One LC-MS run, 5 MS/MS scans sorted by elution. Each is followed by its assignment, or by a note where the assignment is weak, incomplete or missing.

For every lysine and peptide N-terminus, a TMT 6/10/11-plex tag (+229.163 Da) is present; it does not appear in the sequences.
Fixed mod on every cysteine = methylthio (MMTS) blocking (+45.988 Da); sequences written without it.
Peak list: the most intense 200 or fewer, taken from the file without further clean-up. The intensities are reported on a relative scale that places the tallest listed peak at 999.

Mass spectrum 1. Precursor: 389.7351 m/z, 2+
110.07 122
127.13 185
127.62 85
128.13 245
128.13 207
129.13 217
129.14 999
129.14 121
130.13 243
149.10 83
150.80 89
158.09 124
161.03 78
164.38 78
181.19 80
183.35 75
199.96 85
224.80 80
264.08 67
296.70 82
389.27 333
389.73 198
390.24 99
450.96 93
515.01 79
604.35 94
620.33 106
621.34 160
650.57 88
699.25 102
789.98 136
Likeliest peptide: no reliable match

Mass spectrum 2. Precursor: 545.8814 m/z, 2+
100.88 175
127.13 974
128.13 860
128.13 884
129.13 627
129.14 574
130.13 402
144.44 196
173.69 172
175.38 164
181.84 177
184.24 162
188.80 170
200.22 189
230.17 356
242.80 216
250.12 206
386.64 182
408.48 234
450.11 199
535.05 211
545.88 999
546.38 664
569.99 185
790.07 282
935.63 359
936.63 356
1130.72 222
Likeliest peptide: no reliable match

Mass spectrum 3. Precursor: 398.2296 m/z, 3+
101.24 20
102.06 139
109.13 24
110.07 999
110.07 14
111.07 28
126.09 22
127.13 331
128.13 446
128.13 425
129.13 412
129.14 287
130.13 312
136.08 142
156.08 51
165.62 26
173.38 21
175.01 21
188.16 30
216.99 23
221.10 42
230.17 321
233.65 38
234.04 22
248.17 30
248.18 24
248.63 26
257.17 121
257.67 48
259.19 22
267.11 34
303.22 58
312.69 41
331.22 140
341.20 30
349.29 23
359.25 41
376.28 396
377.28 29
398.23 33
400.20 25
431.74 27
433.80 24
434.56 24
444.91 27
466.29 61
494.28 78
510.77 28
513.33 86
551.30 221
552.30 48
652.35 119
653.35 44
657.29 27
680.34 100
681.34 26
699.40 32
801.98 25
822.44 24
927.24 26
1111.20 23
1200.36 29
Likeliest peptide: unidentified

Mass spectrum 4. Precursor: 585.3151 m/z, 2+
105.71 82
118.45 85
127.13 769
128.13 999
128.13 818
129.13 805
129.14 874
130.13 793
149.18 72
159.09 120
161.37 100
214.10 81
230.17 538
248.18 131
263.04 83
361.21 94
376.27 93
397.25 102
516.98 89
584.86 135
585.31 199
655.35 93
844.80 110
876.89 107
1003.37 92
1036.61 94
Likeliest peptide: no confident match

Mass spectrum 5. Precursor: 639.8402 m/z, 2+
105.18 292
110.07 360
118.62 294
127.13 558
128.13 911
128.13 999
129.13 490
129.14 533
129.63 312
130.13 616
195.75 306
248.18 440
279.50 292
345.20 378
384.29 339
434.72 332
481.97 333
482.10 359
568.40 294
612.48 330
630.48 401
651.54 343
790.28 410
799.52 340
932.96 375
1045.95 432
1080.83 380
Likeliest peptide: unknown

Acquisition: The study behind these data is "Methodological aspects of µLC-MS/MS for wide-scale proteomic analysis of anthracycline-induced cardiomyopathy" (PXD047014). This sample is of Oryctolagus cuniculus origin. Conditions of this sample: strain: New Zealand White; material: left ventricular myocardium; tmt channels: daunorubicin-treated and saline control, 3 animals each. Cleavage enzyme: trypsin. Instrument used: Q Exactive. Fragmentation used: HCD.